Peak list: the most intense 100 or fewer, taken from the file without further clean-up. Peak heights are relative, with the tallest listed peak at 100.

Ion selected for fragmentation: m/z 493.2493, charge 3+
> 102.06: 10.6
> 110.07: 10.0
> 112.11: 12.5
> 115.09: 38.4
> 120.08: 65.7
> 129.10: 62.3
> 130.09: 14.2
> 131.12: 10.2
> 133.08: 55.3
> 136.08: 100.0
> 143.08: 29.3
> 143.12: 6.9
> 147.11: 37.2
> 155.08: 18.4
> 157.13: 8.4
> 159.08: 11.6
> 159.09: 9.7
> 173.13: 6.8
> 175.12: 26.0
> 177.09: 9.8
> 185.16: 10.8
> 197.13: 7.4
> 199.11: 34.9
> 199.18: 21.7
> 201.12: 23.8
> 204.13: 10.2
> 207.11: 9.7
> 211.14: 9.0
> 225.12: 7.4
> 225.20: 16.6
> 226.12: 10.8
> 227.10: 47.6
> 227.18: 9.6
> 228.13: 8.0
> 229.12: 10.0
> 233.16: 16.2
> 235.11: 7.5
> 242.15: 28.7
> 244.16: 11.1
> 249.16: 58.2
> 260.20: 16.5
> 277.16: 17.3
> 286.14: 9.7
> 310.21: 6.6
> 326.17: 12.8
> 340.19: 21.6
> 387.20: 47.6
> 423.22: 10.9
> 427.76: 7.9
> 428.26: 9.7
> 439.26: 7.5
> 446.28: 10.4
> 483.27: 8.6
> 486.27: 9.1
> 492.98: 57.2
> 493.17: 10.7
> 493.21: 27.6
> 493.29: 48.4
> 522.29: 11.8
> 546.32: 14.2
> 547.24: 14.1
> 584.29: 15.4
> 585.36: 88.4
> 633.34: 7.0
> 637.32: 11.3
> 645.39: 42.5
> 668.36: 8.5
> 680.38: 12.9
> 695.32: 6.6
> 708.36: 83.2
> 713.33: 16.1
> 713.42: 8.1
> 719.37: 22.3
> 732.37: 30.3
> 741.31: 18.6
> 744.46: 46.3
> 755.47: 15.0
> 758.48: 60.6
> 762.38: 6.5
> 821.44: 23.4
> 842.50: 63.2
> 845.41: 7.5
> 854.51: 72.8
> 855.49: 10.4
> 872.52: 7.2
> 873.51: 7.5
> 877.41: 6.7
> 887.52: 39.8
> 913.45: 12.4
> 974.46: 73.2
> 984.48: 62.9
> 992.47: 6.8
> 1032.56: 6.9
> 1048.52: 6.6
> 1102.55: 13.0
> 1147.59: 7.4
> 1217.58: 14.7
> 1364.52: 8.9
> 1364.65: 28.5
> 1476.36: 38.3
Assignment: IFDKPDEFVPDR (99%)
Monoisotopic mass: 1476.7249 Da
Explained intensity: 15%
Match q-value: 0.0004
Neutral mass: 1476.726 Da
Peak assignments: y8 974.46, F immonium 120.08, y3 387.20, y11 1364.65, y1 175.12, a2 233.16, y10 1217.58, y9 1102.55, E immonium 102.06, y4 486.27, b7 845.41, y5 633.34, b8 992.47, y7 877.41, y6 762.38

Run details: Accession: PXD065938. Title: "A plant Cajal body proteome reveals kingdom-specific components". Material from Nicotiana benthamiana was analysed. Experimental condition: material: leaf nuclear fractions and isolated Cajal bodies; extract: fluorescence-activated sorted nuclei and particles, crosslink reversed; method: label-free, Orbitrap Exploris 480, top20 HCD; pooled peak list. Protein cleavage by trypsin. The software merged each recognised isotope cluster into one peak at charge 1.